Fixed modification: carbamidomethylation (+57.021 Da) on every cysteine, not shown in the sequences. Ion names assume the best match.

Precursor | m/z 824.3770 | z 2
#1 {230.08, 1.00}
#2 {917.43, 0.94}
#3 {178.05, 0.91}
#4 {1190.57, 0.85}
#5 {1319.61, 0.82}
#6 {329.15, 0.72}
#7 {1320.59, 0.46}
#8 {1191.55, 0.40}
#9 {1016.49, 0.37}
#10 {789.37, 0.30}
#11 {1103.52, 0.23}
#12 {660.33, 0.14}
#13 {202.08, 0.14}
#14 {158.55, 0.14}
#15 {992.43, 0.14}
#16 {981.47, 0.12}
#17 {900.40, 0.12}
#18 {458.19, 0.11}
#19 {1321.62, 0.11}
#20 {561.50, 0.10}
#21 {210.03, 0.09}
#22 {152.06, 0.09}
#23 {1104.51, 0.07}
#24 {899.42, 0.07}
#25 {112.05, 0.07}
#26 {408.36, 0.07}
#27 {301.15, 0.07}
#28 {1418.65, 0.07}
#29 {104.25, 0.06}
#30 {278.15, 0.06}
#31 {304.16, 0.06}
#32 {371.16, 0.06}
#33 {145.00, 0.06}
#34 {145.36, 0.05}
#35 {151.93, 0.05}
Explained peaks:
mz,ion
304.16,y2 +ER
660.33,y5 +ENL
789.37,y6 +E
917.43,y7 +Q
1016.49,y8 +V
1103.52,y9 +S
1190.57,y10 +S
1319.61,y11 +E
230.08,b2 +ND
329.15,b3 +V
458.19,b4 +E
899.42,y7-H2O
900.40,y7-NH3
202.08,a2
301.15,a3
Candidate sequences:
- NDVESSVQEENLER, probability 99%
Mods: none
Explained intensity: 65%
Backbone bonds with an ion: 9 of 13
From protein: Uncharacterized Na(+)/H(+) exchanger YjcE (yjcE, P32703)
Protein's organism: Escherichia coli
Precursor neutral mass: 1646.739 Da
Order not shown by the fragments: N1-D2, E10-L12, E13-R14

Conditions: The sample derives from Escherichia coli. The study asks which proteins localize E. coli mRNAs to the cell poles. Polar transcripts tagged with MS2 binding sites, or an untagged binding-site control, were expressed in a minicell-producing strain. Proteins bound to MS2-GFP were pulled down from purified minicells with anti-GFP and identified by LC-MS/MS. Recorded for this sample: strain: chi1488 (minicell-producing); material: minicells (cell poles); extract: anti-GFP pull-down of MS2-GFP-bound RNA, on-bead tryptic digest. The protease used was trypsin. Spectra were acquired on Q Exactive Plus. Processing: isotope clusters collapsed and converted to charge 1; other peaks left as measured.